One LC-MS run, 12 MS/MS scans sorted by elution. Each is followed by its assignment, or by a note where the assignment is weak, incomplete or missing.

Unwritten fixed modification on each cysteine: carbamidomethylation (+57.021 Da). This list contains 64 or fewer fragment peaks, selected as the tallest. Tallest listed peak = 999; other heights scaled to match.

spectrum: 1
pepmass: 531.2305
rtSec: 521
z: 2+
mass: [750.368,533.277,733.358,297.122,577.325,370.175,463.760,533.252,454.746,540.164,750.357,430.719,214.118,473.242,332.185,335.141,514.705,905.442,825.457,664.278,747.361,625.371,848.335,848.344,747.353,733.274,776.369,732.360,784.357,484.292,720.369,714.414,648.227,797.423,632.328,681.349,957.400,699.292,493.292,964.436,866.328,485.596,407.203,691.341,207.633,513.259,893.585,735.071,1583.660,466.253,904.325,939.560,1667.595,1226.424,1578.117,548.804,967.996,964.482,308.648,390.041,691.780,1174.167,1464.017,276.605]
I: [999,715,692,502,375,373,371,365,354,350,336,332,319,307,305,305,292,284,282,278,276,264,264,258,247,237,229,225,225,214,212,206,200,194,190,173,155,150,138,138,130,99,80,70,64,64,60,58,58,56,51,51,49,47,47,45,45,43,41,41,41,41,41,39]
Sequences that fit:
1) NVS(+79.97)SAGHGPR [very likely]
2) NVSS(+79.97)AGHGPR [long shot]
The site of the modification is ambiguous.
Marked peaks, assuming the first:
- b2, 214.118
- b4-H3PO4, 370.175
- y4, 466.253
- y7, 681.349
- b7, 733.274
- y8-H3PO4, 750.368
- y8, 848.344

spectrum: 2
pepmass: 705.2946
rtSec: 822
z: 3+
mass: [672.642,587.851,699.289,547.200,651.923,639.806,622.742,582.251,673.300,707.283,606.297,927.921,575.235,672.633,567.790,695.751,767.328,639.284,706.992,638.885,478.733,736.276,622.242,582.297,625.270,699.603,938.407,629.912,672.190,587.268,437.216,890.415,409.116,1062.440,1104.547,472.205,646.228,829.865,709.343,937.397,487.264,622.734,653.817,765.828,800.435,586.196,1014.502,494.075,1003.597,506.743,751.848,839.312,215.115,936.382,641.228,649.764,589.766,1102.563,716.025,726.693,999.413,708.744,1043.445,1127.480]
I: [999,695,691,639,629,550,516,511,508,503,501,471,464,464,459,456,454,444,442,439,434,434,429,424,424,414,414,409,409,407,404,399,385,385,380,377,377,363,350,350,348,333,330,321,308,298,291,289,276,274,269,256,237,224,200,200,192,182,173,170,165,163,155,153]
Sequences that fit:
1) (-17.03)-QEDTENHPKTPES(+79.97)APENK [very likely]
Marked peaks:
- b10²⁺, 582.251
- b5, 586.196
- y16³⁺, 625.270
- y11²⁺, 639.284
- p-H3PO4³⁺, 672.633
- p-H2O³⁺, 699.289
- p-NH3³⁺, 699.603
- y6-H2O, 707.283
- y16²⁺, 937.397
- b9, 1062.440

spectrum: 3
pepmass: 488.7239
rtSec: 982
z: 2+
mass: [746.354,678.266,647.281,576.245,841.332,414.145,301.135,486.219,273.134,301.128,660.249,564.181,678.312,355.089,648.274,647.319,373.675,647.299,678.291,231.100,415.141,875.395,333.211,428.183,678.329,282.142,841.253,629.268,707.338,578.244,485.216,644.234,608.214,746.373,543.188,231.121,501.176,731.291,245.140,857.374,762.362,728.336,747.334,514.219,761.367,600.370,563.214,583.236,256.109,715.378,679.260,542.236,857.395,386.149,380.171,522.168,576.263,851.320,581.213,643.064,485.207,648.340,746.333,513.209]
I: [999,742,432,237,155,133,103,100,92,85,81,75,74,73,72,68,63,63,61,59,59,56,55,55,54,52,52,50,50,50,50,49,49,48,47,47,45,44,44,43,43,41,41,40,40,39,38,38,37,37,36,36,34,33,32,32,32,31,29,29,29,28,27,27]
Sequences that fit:
1) TEVAY(+79.97)VSK [near certain]
Marked peaks:
- b2, 231.100
- y3, 333.211
- y6²⁺, 373.675
- internal VAY(+79.97), 414.145
- internal AY(+79.97)VS, 501.176
- internal VAY(+79.97)V, 513.209
- internal EVAY(+79.97), 543.188
- y4, 576.245
- y5-H2O, 629.268
- b5, 644.234
- y5, 647.281
- y6-H2O, 728.336
- y6, 746.354
- y7-H2O, 857.374
- y7, 875.395

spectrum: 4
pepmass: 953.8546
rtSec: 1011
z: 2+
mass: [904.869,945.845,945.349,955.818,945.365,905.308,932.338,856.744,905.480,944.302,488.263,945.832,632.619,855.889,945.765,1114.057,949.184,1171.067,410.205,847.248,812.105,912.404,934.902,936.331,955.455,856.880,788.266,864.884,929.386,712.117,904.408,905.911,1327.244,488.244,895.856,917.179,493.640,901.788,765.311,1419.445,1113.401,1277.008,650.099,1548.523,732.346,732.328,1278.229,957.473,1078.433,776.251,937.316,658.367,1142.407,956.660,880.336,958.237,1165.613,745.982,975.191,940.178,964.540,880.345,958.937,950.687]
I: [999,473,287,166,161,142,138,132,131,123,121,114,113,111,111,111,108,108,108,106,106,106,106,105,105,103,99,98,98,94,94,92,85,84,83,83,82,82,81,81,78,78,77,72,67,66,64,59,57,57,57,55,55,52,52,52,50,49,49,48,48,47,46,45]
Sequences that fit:
1) CPARLS(+79.97)DS(+79.97)ENEEPSR [very likely]
Marked peaks:
- y4, 488.244
- b6, 765.311
- b7, 880.336
- p-H3PO4²⁺, 904.869
- y8-H3PO4, 929.386
- p-NH3²⁺, 945.349
- y9, 1142.407
- b11, 1419.445
- b12, 1548.523

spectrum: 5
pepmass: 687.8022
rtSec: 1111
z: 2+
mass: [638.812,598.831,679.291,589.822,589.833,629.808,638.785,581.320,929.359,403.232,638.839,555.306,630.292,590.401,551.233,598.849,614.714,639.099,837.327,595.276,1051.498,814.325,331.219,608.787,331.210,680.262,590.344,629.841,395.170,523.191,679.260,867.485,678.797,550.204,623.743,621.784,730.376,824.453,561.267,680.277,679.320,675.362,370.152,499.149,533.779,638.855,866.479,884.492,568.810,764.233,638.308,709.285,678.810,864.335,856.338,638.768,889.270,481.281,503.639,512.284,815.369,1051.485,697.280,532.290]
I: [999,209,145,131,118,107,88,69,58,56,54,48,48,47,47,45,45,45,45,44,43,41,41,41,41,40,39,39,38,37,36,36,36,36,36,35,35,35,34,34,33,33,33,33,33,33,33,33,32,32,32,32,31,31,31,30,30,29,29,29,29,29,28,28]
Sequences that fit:
1) (+42.01)-FSWLGT(+79.97)DDRR [likely]
Marked peaks:
- y2, 331.219
- y4, 561.267
- p-H3PO4²⁺, 638.812
- p-H2O²⁺, 678.797
- p-NH3²⁺, 679.291
- b6, 814.325
- b7, 929.359

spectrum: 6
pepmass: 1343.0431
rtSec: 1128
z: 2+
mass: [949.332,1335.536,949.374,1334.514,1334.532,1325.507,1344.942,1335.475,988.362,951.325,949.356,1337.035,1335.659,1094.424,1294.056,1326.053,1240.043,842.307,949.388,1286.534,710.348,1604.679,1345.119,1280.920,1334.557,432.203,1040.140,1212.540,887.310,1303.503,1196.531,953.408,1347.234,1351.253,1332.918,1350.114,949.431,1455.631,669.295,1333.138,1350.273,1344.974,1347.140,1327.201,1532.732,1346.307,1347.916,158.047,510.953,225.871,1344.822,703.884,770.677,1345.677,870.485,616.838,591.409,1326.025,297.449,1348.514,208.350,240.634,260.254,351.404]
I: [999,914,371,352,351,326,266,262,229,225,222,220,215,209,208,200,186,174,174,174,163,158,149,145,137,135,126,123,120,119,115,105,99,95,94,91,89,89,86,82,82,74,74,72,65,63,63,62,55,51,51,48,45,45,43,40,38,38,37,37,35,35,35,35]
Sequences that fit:
1) QLQEDQENNLQDNQTSNSS(+79.97)PCR [toss-up]
2) QLQEDQENNLQDNQTSNS(+79.97)SPCR [long shot]
The site of the modification is ambiguous.
Marked peaks, assuming the first:
- y3, 432.203
- y7, 887.310
- y8, 988.362
- b10, 1212.540
- p-H3PO4²⁺, 1294.056
- p-NH3²⁺, 1334.532
- b12, 1455.631

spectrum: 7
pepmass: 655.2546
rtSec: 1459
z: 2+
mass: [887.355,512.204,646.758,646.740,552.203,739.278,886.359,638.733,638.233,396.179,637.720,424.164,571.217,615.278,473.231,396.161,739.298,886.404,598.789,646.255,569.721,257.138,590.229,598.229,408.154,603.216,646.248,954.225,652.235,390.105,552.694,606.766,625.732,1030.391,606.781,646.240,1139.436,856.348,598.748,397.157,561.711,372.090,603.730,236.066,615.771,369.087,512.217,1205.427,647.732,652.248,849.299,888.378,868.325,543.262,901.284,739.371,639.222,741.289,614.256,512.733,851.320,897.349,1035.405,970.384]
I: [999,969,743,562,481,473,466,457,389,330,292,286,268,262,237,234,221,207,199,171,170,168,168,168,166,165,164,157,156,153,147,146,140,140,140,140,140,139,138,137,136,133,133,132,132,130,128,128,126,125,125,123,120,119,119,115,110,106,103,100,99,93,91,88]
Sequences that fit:
1) NGDHFSY(+79.97)FSR [near certain]
Marked peaks:
- a4, 396.161
- b4, 424.164
- y7²⁺, 512.204
- y8²⁺, 569.721
- b5, 571.217
- y9²⁺, 598.229
- p-H2O²⁺, 646.248
- p-NH3²⁺, 646.740
- y4, 652.248
- y5, 739.278
- y6-H2O, 868.325
- y6, 886.359
- b7, 901.284

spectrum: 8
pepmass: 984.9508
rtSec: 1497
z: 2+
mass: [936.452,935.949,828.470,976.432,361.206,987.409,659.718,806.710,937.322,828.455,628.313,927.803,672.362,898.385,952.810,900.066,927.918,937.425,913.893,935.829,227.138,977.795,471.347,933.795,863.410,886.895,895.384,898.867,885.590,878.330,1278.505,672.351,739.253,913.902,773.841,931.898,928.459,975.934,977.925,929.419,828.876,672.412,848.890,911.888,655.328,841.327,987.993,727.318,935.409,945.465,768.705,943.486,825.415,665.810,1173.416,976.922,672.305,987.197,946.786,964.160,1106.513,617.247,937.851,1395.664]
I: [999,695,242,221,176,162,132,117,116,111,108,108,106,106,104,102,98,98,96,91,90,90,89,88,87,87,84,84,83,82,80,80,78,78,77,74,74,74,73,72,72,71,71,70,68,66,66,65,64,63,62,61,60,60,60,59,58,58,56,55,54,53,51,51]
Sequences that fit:
1) VGMVETNS(+79.97)QDRPVDDVK [toss-up]
2) VGMVET(+79.97)NSQDRPVDDVK [long shot]
The site of the modification is ambiguous.
Marked peaks, assuming the first:
- y3, 361.206
- y6-NH3, 655.328
- y6, 672.351
- y12²⁺, 727.318
- y7, 828.455
- y15-NH3²⁺, 898.385
- b16²⁺, 911.888
- y16²⁺, 935.409
- p-H3PO4²⁺, 935.949
- p-H3PO4²⁺ M+1, 936.452
- y8, 943.486
- p-H2O²⁺, 975.934
- p-NH3²⁺, 976.432
- b13-H3PO4, 1395.664

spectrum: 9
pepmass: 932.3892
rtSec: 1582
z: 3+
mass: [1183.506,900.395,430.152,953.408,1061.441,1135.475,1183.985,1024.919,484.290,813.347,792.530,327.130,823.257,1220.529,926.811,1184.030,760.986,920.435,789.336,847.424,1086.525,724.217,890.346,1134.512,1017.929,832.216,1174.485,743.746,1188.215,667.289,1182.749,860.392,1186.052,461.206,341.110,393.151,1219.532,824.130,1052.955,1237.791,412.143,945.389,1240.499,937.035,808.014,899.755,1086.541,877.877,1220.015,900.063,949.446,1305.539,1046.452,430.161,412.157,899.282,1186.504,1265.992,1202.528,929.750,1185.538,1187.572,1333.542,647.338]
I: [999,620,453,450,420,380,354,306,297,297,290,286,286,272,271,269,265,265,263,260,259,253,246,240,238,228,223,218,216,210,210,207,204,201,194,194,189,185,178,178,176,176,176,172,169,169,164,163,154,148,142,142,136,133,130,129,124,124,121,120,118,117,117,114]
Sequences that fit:
1) GEGDAPFSEPGTTSTQRPS(+79.97)S(+79.97)PETATK [long shot]
2) GEGDAPFSEPGTTS(+79.97)TQRPSS(+79.97)PETATK [long shot]
The site of the modification is ambiguous.
Marked peaks, assuming the first:
- b4-H2O, 341.110
- b5-H2O, 412.143
- b5, 430.161
- internal PFSE, 461.206
- y7, 813.347
- b9, 890.346
- y17²⁺, 953.408
- y18²⁺, 1017.929
- y19²⁺, 1061.441
- y21-H3PO4²⁺, 1134.512
- y21-H2O²⁺, 1174.485
- y21²⁺, 1183.506
- b24-NH3²⁺, 1265.992
- b14, 1333.542

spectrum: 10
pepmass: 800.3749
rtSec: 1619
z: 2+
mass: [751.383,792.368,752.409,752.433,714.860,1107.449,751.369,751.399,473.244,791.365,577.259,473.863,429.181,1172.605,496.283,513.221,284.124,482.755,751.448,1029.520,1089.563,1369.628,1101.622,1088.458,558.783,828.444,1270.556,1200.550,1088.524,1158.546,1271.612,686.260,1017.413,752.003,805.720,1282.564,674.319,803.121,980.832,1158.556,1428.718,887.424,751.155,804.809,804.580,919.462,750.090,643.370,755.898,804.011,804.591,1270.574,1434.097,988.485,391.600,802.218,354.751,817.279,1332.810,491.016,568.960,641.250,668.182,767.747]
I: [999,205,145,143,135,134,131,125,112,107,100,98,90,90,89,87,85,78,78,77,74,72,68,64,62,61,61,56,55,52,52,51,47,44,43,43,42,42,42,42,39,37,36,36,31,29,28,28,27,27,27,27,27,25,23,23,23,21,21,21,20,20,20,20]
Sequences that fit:
1) TEVALAKDMES(+79.97)PTK [likely]
2) TEVALAKDMESPT(+79.97)K [long shot]
The site of the modification is ambiguous.
Marked peaks, assuming the first:
- y5, 641.250
- y6-H3PO4, 674.319
- p-H3PO4²⁺, 751.383
- p-H2O²⁺, 791.365
- b8, 828.444
- y9-H3PO4, 988.485
- b10, 1088.524
- y11-H3PO4, 1172.605
- y11, 1270.574
- y12, 1369.628

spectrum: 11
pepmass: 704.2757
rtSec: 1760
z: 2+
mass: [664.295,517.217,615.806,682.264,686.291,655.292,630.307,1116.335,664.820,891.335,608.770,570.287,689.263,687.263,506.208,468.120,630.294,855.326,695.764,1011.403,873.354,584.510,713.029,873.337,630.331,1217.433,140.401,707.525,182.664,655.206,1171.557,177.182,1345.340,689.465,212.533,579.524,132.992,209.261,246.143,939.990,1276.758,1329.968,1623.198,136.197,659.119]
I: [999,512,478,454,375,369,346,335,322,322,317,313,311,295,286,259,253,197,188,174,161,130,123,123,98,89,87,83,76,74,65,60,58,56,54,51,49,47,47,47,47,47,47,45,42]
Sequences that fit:
1) (-17.03)-QQASHY(+79.97)LY(+79.97)VR [likely]
Marked peaks:
- y3, 517.217
- y4, 630.307
- p-H3PO4²⁺, 655.292
- p-NH3²⁺, 695.764
- y5, 873.337
- b7, 891.335

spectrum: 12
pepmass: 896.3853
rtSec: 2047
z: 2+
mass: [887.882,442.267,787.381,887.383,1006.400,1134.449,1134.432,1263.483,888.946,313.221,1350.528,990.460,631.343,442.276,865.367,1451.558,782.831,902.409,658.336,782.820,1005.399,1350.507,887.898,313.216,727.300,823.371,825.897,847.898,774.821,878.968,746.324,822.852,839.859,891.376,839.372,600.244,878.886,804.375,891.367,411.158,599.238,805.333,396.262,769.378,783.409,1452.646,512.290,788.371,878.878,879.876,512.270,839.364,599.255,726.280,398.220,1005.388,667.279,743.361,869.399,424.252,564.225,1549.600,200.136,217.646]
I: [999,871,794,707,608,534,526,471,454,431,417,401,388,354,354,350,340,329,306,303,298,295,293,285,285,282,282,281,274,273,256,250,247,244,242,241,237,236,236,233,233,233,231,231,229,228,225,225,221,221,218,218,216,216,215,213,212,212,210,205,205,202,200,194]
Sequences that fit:
1) GGLLTSEEDSGFSTS(+79.97)PK [very likely]
Marked peaks:
- a3, 200.136
- y3, 411.158
- b5-H2O, 424.252
- b5, 442.267
- y5, 599.238
- b7, 658.336
- y13²⁺, 726.280
- b8-H2O, 769.378
- y14²⁺, 782.820
- b8, 787.381
- y15²⁺, 839.364
- y15²⁺ M+1, 839.859
- p-H2O²⁺, 887.383
- p-NH3²⁺, 887.882
- b9, 902.409
- y9, 1005.388
- y10, 1134.432
- y11, 1263.483
- y12, 1350.507
- y13, 1451.558

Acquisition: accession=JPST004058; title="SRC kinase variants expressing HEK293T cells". The origin of the sample is Homo sapiens. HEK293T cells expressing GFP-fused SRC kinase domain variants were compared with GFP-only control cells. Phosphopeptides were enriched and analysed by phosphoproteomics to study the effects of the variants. The sample: strain: HEK293T; material: cell lysate; extract: TiO2 phosphopeptide enrichment. The digest was prepared with trypsin.